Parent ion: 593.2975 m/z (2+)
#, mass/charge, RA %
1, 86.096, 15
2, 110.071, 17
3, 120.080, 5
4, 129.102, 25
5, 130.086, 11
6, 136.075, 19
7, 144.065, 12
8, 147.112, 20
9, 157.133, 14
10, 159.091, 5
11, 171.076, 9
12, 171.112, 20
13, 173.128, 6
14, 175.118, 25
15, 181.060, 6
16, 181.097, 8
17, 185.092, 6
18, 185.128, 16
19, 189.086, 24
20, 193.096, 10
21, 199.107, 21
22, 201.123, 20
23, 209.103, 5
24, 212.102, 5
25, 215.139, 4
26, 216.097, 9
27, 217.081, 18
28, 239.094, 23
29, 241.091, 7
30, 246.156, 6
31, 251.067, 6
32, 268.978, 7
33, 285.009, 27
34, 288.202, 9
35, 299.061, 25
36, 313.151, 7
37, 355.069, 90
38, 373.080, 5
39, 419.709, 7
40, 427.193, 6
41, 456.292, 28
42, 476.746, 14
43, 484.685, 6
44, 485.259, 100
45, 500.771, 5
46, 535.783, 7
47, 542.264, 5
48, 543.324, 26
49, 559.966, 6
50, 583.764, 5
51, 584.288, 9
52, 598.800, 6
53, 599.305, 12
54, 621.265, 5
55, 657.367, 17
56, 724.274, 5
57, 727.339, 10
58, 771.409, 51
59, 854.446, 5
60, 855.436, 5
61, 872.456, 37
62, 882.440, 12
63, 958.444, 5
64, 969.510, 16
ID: DTPTNNSPLAR
How sure: 0.99
PTMs: none
Chemical formula: C48H80N16O19
Calculated monoisotopic mass: 1184.5786 Da
Precursor mass error: +1.6 ppm
Cleavages seen: 9 of 10
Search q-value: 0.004
Termini: one end was not made by the enzyme
Order not fixed by the main ion series: P8-L9
Matched peaks:
86.096: imm(L/I)
157.133: LA-CO internal
171.112: TP-CO internal
175.118: y1
181.097: TP-H2O internal
185.092: SP internal
185.128: LA internal
189.086: a2
199.107: TP internal
216.097: TN internal
217.081: b2
246.156: y2
313.151: PTN internal
427.193: PTNN internal
456.292: y4
476.746: y9-NH3++
485.259: y9++
535.783: y10++
543.324: y5
584.288: prec-H2O++
657.367: y6
771.409: y7
854.446: y8-H2O
855.436: y8-NH3
872.456: y8
969.510: y9

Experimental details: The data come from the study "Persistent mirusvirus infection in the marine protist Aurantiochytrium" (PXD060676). The study asks whether two mirusvirus-like genomic elements in the marine protist Aurantiochytrium limacinum, an episome (AurliV-1) and a chromosomal integrant (AurliV-2), are expressed and produce virions. Proteomes of cells grown in standard medium and under starvation were compared by label-free DDA and DIA LC-MS/MS to detect and quantify viral proteins. Experimental condition: organism: Aurantiochytrium limacinum; strain: ATCC MYA-1381. The peptides result from digestion with trypsin. The mass spectrometer used was Orbitrap Fusion Lumos, with HCD as the fragmentation method.